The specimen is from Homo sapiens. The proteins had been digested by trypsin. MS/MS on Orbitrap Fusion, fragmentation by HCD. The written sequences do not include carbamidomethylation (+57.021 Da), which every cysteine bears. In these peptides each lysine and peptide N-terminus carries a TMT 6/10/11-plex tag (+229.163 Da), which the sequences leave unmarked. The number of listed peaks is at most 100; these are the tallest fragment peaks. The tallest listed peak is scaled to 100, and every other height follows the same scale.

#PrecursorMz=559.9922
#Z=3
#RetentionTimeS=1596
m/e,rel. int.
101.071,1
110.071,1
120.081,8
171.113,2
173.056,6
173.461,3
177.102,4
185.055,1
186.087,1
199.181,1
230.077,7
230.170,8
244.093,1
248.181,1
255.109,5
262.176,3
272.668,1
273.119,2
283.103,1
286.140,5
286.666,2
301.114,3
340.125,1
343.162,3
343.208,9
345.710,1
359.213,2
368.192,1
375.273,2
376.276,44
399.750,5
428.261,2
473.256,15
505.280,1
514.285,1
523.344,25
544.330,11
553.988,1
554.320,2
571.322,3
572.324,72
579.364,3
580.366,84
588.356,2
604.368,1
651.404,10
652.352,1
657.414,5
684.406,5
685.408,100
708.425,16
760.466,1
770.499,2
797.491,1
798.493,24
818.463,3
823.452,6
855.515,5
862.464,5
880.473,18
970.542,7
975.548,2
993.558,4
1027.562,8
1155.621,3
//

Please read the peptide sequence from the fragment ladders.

The 3+ precursor at m/z 559.9922 corresponds to a neutral mass of 1676.955 Da.

The y series is read from the C-terminus and starts from water plus a proton (19.018):
y1 376.276: +357.258 = K(+229.16)
y2 523.344: +147.068 = F
y3 580.366: +57.022 = G
y4 651.404: +71.038 = A
y5 708.425: +57.021 = G
y6 823.452: +115.027 = D
y7 880.473: +57.021 = G
y8 993.558: +113.085 = L/I
Delta (MH+ - last y): 684.40 = a gap (residues unknown)

b-ion ladder, read starting at the N-terminus, from a single proton (1.007):
b1 359.213: +358.206 = E with the terminal +229.16
b2 473.256: +114.043 = N
b3 572.324: +99.068 = V
b4 685.408: +113.084 = L/I
b5 798.493: +113.085 = L/I
b6 855.515: +57.022 = G
b7 970.542: +115.027 = D
b8 1027.562: +57.020 = G
b(n) 1155.621: +128.059 = possibly Q, or A + G
Beyond the last b ion, up to the whole peptide (MH+, less water): 504.33 = possibly F + K(+229.16)

The peptide matched here is ENVLIGDGAGFK; its mass is calculated as 1676.950 Da. The steps do not tell L from I, so the letters chosen there are not shown by the ladders.

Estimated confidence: near certain
Peak assignments: 376.276 is y1, 523.344 is y2, 262.176 is y2 2+, 580.366 is y3, 651.404 is y4, 708.425 is y5, 823.452 is y6, 880.473 is y7, 993.558 is y8, 359.213 is b1, 473.256 is b2, 572.324 is b3, 685.408 is b4, 798.493 is b5, 855.515 is b6, 970.542 is b7, 1027.562 is b8, 1155.621 is b10, 862.464 is y7-H2O, 975.548 is y8-H2O, 544.330 is a3, 657.414 is a4, 770.499 is a5, 553.988 is prec-H2O 3+, 554.320 is prec-NH3 3+, 171.113 is internal-IG, 173.056 is internal-GD, 186.087 is internal-GAG, 230.077 is internal-GDG, 244.093 is internal-DGA, 286.140 is internal-IGD, 301.114 is internal-GDGA, 343.162 is internal-IGDG, 120.081 is Imm-F, 230.170 is tag ion